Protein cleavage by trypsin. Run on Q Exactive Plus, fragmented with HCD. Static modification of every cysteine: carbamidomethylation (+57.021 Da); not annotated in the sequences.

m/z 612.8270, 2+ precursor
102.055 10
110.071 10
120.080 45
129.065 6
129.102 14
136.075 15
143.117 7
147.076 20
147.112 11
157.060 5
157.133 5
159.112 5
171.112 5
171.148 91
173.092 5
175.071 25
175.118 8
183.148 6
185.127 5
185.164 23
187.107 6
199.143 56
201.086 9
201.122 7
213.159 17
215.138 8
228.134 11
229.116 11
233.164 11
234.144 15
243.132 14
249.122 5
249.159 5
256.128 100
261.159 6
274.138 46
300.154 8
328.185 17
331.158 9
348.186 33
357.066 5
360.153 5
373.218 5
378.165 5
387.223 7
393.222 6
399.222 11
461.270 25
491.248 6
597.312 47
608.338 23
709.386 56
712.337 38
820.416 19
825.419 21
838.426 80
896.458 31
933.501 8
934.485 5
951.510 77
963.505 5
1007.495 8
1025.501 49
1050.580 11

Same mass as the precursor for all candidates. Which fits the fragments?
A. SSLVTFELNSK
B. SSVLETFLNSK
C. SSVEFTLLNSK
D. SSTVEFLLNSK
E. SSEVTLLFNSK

The answer is SSVLETFLNSK, option B. b and y ions matched to peaks: 8 for A, 12 for B, 8 for C, 6 for D and 7 for E.

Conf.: very strong
Matched peaks: 147.112 [y1 +K], 234.144 [y2 +S], 348.186 [y3 +N], 461.270 [y4 +L], 608.338 [y5 +F], 709.386 [y6 +T], 838.426 [y7 +E], 951.510 [y8 +L], 1050.580 [y9 +V], 175.071 [b2 +SS], 274.138 [b3 +V], 387.223 [b4 +L], 129.102 [y1-18], 331.158 [y3-17], 820.416 [y7-18], 933.501 [y8-18], 934.485 [y8-17], 157.060 [b2-18], 256.128 [b3-18], 147.076 [a2], 159.112 [internal SV-28], 185.164 [internal VL-28], 187.107 [internal SV], 213.159 [internal VL], 215.138 [internal LE-28], 228.134 [internal LN], 233.164 [internal FL-28], 243.132 [internal LE], 249.122 [internal TF], 261.159 [internal FL], 360.153 [internal ETF-18], 378.165 [internal ETF], 491.248 [internal LETF], 102.055 [immonium E], 120.080 [immonium F]